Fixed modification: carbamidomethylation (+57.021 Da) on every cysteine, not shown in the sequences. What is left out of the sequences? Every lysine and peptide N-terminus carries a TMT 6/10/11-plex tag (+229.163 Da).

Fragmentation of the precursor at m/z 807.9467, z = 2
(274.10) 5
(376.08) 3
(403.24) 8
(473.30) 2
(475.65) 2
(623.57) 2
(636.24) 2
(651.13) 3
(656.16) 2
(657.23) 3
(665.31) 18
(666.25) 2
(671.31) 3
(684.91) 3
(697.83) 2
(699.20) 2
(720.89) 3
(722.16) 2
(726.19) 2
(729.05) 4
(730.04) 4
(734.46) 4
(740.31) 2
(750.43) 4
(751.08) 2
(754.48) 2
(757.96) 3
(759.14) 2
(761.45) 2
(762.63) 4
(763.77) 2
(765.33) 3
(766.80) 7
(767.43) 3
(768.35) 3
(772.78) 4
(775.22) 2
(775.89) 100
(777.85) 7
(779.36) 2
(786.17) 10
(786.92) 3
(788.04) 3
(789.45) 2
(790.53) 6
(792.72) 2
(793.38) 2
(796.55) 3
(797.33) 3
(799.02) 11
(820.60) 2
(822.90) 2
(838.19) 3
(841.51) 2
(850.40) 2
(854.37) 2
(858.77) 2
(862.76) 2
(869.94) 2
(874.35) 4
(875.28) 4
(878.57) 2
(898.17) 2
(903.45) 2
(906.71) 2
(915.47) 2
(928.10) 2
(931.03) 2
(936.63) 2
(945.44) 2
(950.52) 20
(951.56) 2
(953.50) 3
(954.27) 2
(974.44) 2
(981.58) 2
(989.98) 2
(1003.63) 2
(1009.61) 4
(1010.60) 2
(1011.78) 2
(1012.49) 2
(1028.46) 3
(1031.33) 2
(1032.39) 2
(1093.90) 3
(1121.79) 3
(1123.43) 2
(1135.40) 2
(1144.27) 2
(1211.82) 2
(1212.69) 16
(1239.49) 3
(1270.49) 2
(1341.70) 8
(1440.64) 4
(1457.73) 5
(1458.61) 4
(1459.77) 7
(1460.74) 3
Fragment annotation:
- 274.10: y2 +VR
- 403.24: y3 +E
- 665.31: y5 +FD
- 1028.46: y8 +FTD
- 734.46: b2 +KF
- 950.52: b4 +TD
- 1212.69: b6 +FD
- 1341.70: b7 +E
- 799.02: prec-H2O++
- 666.25: y5 isotope
- 951.56: b4 isotope
Suggested sequence: KFTDFDEVR
How sure: 95%
Modifications: only the fixed ones
Calculated monoisotopic mass: 1613.8819 Da
Share of listed intensity explained: 22%
Bond coverage: 5 of 8
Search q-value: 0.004
Precursor neutral mass: 1613.879 Da
Order taken from the database: T3-D4, F5-D6, V8-R9

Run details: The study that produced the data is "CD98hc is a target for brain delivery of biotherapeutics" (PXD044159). Source species: Homo sapiens. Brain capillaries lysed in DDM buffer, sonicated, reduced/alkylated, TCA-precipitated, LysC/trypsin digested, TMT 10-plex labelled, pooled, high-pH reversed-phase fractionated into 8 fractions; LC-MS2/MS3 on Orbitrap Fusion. Digest: trypsin. The measurements used Orbitrap Fusion as the mass spectrometer and CID for fragmentation. The fragment scans are low resolution (about ±0.5 m/z).